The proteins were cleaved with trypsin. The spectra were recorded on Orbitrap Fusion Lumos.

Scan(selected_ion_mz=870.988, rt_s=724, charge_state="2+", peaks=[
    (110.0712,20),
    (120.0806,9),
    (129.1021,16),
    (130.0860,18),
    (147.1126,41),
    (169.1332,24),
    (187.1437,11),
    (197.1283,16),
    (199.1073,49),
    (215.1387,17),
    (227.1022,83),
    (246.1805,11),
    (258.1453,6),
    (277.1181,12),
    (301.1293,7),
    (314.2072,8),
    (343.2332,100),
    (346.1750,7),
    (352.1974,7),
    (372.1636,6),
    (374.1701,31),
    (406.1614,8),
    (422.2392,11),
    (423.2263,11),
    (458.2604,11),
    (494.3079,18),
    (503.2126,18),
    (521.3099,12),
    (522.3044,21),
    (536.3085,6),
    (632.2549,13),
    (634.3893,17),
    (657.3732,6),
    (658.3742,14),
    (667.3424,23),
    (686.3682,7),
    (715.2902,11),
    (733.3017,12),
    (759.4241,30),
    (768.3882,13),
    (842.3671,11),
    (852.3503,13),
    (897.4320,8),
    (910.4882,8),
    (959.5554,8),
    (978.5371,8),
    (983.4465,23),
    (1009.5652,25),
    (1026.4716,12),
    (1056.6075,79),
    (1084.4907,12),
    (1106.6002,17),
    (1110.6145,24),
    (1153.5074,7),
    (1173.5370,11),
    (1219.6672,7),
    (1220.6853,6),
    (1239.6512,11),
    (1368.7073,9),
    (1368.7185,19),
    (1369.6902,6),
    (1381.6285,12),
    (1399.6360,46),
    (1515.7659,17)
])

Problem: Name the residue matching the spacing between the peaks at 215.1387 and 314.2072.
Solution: The peaks are 99.0685 apart, matching valine (V) with residue mass 99.0684.

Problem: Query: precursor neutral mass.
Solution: The calculation (m/z − 1.00728) × 2 returns 1739.961 Da.

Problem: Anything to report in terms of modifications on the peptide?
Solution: The answer is no.

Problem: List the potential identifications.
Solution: TLVAHYPPVQVLFEK
Match probability: 99%

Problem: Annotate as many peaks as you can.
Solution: y1 (147.1126), y3 (423.2263), y4 (536.3085), y8 (959.5554), y9 (1056.6075), y10 (1219.6672), b2 (215.1387), b3 (314.2072), b5 (522.3044), b9 (978.5371), b10 (1106.6002), y1-H2O (129.1021), y1-NH3 (130.0860), y2-H2O (258.1453), b2-H2O (197.1283), a2 (187.1437), a5 (494.3079), internal AHY (372.1636), internal PPVQ (422.2392), internal PPVQV (521.3099), internal PPVQVL (634.3893), H immonium (110.0712), F immonium (120.0806)

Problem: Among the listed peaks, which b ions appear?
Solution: b2, b3, b5, b9 and b10.

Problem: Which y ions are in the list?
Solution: y1, y3, y4, y8, y9 and y10.

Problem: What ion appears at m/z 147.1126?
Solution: m/z 147.1126 is labelled y1, which refers to the last residue (K), charge 1+.